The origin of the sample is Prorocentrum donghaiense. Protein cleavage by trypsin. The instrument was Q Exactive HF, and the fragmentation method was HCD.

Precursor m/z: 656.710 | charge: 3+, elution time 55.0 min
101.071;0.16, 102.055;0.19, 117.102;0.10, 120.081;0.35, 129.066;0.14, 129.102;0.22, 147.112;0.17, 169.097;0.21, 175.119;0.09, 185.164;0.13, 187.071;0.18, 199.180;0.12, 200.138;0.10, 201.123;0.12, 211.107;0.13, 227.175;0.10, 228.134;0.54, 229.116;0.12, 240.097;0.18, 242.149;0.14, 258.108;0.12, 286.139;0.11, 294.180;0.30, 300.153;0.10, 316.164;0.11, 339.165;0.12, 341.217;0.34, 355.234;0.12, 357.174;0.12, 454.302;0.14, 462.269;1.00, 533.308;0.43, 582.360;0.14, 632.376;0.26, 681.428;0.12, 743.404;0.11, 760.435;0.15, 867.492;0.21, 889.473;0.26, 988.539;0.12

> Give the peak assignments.
147.11 = y1 +K, 294.18 = y2 +F, 462.27 = y4 +PA, 533.31 = y5 +A, 632.38 = y6 +V, 760.44 = y7 +Q, 889.47 = y8 +E, 988.54 = y9 +V, 228.13 = b2 +VQ, 341.22 = b3 +L, 454.30 = b4 +L, 582.36 = b5 +Q, 681.43 = b6 +V, 867.49 = b8 +GE, 129.10 = y1-18, 743.40 = y7-17, 211.11 = b2-17, 200.14 = a2, 169.10 = int(AP), 187.07 = int(GE), 199.18 = int(LL-28), 201.12 = int(VE-28), 227.18 = int(LL), 229.12 = int(VE), 240.10 = int(EQ-18), 242.15 = int(QL), 258.11 = int(EQ), 286.14 = int(VGE), 300.15 = int(GEI), 316.16 = int(PAF), 339.17 = int(VEQ-18), 355.23 = int(QLL), 357.17 = int(VEQ), 101.07 = immonium Q, 102.06 = immonium E, 120.08 = immonium F

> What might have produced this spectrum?
VQLLQVGEIVEQVAPAFK, probability 99%

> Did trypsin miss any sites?
Missed sites: 0.

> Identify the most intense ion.
That peak, m/z 462.269, is y4: the last 4 residues (PAFK), charge 1+.

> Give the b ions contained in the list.
b2, b3, b4, b5, b6 and b8.